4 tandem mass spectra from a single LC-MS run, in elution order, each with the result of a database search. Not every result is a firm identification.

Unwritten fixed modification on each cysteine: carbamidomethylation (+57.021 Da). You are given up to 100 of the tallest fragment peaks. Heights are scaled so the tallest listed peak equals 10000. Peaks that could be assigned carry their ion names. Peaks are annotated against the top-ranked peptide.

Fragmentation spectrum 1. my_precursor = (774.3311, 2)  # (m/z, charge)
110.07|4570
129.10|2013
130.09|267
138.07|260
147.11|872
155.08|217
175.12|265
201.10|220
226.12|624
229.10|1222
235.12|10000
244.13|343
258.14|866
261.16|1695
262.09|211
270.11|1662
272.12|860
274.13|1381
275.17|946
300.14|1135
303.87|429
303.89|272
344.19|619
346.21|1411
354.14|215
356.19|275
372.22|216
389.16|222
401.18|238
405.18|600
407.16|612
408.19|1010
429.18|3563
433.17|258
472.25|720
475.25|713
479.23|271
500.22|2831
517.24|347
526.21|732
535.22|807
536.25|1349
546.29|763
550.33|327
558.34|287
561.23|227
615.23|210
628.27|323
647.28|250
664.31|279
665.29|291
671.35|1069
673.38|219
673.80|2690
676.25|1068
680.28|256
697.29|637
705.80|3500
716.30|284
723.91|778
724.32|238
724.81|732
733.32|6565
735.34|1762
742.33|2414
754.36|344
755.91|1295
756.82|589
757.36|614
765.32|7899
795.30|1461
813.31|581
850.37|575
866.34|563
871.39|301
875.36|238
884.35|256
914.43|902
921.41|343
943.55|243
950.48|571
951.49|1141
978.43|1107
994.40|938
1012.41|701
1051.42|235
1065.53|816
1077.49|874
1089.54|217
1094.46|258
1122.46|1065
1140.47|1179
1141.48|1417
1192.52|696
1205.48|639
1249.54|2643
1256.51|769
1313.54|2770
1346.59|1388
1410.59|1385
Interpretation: not identified

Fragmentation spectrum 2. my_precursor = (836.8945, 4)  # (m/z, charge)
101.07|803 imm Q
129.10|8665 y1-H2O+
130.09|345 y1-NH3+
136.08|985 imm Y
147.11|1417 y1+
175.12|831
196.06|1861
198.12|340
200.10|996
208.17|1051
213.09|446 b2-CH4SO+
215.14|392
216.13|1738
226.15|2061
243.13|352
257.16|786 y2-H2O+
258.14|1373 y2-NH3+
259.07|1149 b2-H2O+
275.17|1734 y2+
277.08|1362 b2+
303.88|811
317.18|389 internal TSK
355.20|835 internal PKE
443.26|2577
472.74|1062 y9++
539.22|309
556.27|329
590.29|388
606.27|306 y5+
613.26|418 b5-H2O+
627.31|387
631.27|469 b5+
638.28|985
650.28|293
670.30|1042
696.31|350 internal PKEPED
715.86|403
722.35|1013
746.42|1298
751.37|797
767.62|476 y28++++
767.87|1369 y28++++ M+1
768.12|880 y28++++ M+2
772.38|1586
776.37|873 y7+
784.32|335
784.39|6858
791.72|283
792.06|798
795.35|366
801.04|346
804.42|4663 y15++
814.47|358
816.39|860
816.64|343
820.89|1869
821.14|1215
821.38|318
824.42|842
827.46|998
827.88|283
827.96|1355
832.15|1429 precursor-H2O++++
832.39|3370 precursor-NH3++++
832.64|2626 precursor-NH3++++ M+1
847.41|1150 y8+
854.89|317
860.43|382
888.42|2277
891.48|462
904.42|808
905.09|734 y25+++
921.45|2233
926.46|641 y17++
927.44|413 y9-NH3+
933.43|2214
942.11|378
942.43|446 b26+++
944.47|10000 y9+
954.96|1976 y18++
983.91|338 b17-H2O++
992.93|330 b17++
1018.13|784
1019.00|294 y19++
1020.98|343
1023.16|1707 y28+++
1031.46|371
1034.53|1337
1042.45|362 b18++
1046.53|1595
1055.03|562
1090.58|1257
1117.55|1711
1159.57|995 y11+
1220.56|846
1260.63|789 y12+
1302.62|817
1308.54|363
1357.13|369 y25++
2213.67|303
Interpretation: EM[Oxidation]PKEPEDTYAKGEDFTVTSKPAGLSEDQK as its M+1 isotope [very strong]
Order taken from the database: E1-M2, P3-E5, P6-A11, E14-D15, F16-T17, S20-K21, G24-L25, E27-D28

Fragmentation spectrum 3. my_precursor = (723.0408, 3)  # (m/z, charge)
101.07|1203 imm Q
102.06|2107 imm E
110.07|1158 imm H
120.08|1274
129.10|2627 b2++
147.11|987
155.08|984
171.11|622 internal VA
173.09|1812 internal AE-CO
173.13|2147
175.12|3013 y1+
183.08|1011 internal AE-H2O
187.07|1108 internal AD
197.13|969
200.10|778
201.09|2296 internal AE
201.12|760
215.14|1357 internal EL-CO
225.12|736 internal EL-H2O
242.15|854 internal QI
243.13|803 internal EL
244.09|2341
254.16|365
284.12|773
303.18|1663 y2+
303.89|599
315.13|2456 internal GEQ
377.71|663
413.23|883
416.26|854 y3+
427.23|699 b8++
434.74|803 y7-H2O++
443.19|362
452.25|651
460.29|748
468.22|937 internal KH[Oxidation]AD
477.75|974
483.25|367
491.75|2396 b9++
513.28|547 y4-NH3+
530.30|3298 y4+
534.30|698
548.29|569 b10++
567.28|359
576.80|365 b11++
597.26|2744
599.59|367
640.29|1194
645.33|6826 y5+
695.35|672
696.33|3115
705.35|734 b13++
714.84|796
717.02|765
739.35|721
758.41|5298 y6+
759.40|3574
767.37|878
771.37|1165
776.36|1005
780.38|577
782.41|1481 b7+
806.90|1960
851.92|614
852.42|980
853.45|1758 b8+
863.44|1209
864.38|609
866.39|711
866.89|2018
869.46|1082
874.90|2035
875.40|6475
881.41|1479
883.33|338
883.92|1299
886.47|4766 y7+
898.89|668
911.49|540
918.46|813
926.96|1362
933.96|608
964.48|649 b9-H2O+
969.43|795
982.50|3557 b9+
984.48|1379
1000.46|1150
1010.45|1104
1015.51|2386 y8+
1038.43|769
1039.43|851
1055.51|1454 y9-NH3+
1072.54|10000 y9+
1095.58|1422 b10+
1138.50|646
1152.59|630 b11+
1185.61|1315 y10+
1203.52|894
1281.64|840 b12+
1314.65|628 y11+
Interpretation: KKH[Oxidation]ADSVAELGEQIDNLQR [moderate]

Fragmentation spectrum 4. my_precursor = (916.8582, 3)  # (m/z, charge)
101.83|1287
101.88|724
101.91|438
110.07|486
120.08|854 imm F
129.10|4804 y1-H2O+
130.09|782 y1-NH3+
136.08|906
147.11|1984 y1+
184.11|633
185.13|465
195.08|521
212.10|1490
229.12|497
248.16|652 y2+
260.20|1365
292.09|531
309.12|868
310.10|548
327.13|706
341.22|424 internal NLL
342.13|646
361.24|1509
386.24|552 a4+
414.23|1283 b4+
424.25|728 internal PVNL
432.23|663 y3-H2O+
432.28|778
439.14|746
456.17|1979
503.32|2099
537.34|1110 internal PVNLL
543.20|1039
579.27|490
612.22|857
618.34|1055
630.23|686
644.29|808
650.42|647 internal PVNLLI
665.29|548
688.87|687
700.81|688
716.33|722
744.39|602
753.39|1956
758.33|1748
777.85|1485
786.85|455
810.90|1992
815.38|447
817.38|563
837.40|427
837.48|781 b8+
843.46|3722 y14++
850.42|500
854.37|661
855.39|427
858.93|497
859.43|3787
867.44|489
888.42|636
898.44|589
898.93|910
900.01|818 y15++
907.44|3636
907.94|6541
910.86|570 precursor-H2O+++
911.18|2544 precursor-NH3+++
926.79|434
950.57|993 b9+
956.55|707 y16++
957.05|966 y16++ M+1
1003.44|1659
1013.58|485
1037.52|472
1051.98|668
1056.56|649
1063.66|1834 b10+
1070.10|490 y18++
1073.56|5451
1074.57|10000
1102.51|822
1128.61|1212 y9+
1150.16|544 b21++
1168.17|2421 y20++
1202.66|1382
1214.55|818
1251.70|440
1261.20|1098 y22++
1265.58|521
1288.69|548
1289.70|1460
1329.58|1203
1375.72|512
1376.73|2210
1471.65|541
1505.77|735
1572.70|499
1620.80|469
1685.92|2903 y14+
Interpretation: KVGEPVNLLIPFQGKPRPQVTW[Oxidation]TK [weak]

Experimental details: Material from Homo sapiens was analysed. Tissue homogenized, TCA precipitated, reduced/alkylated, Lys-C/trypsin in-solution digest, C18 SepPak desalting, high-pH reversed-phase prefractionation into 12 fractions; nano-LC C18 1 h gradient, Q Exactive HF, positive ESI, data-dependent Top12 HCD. Experimental condition: material: right atrium biopsy; clinical group: mitral valve regurgitation; fraction: 8. Proteins were cut into peptides with trypsin. Fragmentation | HCD.